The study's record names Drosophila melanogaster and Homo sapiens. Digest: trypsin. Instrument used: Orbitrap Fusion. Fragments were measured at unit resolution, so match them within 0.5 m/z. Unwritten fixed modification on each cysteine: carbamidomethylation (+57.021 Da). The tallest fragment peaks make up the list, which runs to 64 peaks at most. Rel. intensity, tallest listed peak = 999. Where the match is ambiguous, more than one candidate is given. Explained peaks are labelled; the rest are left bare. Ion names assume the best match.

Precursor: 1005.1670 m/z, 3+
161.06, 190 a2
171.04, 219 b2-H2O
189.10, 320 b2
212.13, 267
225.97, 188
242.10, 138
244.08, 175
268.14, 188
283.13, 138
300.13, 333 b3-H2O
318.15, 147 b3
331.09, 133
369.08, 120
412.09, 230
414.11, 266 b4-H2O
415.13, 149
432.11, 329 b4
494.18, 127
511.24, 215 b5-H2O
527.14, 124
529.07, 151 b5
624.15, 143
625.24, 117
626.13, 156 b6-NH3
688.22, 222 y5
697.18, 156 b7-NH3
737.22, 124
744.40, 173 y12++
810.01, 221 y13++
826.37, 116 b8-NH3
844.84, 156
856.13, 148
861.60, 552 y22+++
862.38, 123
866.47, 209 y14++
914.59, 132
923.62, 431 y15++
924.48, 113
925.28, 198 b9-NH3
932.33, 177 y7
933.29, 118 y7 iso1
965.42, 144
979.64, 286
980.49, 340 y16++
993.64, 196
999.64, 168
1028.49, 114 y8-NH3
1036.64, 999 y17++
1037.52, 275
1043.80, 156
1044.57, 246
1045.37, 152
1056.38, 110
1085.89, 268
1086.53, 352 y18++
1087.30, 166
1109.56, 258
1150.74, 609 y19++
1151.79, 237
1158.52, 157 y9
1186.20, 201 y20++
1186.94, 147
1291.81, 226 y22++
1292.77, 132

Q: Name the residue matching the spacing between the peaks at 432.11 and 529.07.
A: The step is 96.96; proline (P) has residue mass 97.05 and matches it.

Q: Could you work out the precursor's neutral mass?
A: The neutral mass is 3012.479 Da, from (m/z − 1.00728) × 3.

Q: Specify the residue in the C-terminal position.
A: Residue: lysine (K).

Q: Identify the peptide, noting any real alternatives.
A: {"TSENPNAEVLLNLMNNTLIEDREQQK": "99%"}

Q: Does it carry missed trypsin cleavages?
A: Cleavage did not occur after R22; the total is 1.